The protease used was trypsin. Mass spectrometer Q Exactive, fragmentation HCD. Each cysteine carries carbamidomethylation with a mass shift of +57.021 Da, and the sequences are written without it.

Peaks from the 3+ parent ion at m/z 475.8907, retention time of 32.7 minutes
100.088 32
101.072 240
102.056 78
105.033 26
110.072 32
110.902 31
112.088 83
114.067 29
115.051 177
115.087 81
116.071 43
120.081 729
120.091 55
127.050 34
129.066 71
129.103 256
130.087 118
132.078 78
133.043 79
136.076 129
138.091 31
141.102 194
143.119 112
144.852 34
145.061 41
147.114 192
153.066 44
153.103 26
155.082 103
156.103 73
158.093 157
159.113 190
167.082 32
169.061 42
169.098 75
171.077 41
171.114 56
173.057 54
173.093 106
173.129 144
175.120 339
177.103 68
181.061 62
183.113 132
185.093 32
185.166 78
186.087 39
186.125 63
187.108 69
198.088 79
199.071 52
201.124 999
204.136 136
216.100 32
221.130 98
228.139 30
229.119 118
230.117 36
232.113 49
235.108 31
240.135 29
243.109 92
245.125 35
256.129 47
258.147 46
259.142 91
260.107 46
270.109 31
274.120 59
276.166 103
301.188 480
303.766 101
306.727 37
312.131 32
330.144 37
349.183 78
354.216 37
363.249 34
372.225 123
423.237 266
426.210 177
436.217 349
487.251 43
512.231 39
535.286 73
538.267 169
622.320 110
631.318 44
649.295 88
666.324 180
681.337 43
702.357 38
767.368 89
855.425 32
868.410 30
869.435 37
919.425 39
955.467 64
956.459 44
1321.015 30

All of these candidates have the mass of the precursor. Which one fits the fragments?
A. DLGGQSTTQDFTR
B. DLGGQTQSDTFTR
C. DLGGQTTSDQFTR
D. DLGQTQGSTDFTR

DLGGQSTTQDFTR, labeled A. For the b and y ions, the match counts are 9 for A, 5 for B, 6 for C and 5 for D.

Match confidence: very high
Peak identities: 101.072 imm. Q | 112.088 imm. R-NH3 | 120.081 imm. F | 158.093 y(1)-NH3+ | 175.120 y(1)+ | 201.124 a(2)+ | 229.119 b(2)+ | 243.109 int GGQ | 258.147 a(3)+ | 259.142 y(2)-NH3+ | 276.166 y(2)+ | 330.144 int GGQS | 423.237 y(3)+ | 538.267 y(4)+ | 649.295 y(5)-NH3+ | 666.324 y(5)+ | 767.368 y(6)+ | 868.410 y(7)+ | 955.467 y(8)+